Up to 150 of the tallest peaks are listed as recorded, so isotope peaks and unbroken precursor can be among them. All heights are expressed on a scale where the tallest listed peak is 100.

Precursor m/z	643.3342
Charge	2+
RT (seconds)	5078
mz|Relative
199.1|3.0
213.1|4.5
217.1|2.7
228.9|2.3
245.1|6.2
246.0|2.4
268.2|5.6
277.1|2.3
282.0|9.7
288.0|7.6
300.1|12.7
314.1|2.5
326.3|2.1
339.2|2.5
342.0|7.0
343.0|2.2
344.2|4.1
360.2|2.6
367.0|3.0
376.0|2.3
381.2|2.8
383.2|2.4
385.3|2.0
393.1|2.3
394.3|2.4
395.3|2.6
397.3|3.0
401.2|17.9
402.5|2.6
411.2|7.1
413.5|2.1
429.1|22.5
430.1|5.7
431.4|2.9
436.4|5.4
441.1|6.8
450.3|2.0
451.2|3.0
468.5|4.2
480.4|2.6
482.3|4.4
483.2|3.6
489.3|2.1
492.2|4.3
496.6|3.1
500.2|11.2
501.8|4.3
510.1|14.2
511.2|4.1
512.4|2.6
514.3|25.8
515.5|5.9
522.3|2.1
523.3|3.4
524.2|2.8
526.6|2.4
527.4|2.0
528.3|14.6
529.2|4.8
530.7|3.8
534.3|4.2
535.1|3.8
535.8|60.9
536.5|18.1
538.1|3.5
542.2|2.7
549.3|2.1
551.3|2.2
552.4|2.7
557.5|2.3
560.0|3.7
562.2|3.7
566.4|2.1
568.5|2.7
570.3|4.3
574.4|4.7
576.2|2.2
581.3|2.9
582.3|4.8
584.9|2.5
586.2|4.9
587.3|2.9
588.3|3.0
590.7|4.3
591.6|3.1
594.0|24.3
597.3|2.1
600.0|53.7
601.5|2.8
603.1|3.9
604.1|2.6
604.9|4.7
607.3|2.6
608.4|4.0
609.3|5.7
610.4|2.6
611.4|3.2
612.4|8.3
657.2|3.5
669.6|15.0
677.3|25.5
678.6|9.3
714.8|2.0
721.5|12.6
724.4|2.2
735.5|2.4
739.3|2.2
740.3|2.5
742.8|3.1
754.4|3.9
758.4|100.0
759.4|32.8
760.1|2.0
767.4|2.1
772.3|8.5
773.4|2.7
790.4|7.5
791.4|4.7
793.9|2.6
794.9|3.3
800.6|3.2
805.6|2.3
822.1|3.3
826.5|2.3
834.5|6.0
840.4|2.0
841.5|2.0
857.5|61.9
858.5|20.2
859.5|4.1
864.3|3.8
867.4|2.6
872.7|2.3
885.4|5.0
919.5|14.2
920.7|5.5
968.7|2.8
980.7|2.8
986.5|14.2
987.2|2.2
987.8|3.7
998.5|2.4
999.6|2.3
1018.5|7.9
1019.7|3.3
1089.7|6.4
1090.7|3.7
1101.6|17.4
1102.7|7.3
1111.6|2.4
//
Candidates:
1. SPDEVEDIILR - very strong
PTMs: none
Chemical formula: C55H92N14O21
Monoisotopic mass: 1284.6561 Da
Matched intensity: 47%
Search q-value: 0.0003
Precursor neutral mass: 1284.654 Da
Peak annotations: 401.2 y3 | 514.3 y4 | 758.4 y6 | 857.5 y7 | 986.5 y8 | 1101.6 y9 | 600.0 y10 2+ | 300.1 b3 | 429.1 b4 | 528.3 b5 | 657.2 b6 | 772.3 b7 | 885.4 b8 | 998.5 b9 | 1111.6 b10 | 383.2 y3-H2O | 612.4 y5-NH3 | 840.4 y7-NH3 | 282.0 b3-H2O | 411.2 b4-H2O | 510.1 b5-H2O | 867.4 b8-H2O | 500.2 a5 | 430.1 b4 M+1 | 511.2 b5-H2O M+1 | 529.2 b5 M+1 | 759.4 y6 M+1 | 773.4 b7 M+1 | 858.5 y7 M+1 | 1102.7 y9 M+1

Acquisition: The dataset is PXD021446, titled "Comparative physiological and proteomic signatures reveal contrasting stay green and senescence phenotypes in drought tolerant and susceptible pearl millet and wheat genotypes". Organisms in this study: Triticum aestivum and [Pennisetum] glaucum subsp. monodii. Protein digestion was performed with trypsin. MS/MS on LTQ Orbitrap Elite, fragmentation by CID. MS2 resolution: low (0.5 m/z tolerance).